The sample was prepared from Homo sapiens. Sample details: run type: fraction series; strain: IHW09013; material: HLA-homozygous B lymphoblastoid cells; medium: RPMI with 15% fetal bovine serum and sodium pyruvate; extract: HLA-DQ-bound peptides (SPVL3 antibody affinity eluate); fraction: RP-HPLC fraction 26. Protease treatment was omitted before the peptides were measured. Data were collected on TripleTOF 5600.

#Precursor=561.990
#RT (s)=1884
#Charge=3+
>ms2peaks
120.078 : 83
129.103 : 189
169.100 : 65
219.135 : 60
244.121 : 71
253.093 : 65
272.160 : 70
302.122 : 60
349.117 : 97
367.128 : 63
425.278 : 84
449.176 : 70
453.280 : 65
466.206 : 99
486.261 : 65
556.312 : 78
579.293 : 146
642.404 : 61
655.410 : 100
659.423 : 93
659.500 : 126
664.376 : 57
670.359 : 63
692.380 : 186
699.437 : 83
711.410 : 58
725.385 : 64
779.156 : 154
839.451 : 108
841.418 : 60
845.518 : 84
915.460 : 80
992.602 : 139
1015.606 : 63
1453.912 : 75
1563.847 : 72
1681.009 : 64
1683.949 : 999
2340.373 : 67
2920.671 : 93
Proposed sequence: NDHVLLFWKSLALK
Match confidence: fairly high, 90%
Intensity explained: 58% | Protein match: Sortilin-related receptor (SORL1, Q92673) | Protein positions: 2036-2049 | Precursor neutral mass: 1682.948 Da
Fragment assignments:
845.52 → y7+
992.60 → y8+
367.13 → b3+
466.21 → b4+
579.29 → b5+
692.38 → b6+
839.45 → b7+
129.10 → y1-H2O+
642.40 → y6-NH3+
349.12 → b3-H2O+
449.18 → b4-NH3+
664.38 → a6+
556.31 → precursor-NH3+++
1683.95 → precursor+
272.16 → SLA internal
120.08 → immonium F